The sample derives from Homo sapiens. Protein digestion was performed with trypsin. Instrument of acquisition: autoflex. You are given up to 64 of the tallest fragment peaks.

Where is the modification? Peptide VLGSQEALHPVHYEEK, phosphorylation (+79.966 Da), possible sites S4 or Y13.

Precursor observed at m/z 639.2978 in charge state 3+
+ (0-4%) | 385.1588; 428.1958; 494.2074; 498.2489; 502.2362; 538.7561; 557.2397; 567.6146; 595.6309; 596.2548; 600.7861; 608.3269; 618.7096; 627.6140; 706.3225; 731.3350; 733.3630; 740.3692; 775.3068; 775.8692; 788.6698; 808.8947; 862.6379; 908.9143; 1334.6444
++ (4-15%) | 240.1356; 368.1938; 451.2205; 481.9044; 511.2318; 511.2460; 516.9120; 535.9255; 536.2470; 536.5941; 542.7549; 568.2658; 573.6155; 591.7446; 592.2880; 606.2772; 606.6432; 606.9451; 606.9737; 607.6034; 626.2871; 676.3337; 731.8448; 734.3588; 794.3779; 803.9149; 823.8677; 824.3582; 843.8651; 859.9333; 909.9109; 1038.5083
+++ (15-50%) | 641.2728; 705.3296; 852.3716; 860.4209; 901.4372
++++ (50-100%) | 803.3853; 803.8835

The modification must be on S4, not on Y13, to fit y_5 at 705.3296, y_7 at 901.4372 and y_8 at 1038.5083. The residue carrying it is S4: VLGS[Phospho]QEALHPVHYEEK.

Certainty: very high
Peak assignments: y_7^2+ 451.22, y_8-NH3^2+ 511.25, y_4 568.27, y_15^3+ 606.28, parent-H3PO4^3+ 606.64, parent-H3PO4^3+ isotope 606.97, y_11^2+ 676.33, y_5 705.33, y_12-NH3^2+ 731.84, y_12^2+ 740.37, y_14-H3PO4^2+ 803.39, y_14-H3PO4^2+ isotope 803.88, y_13^2+ 823.87, y_14-NH3^2+ 843.87, y_14^2+ 852.37, y_15-H3PO4^2+ 859.93, y_7 901.44, y_15^2+ 908.91, y_8 1038.51, y_11-NH3 1334.64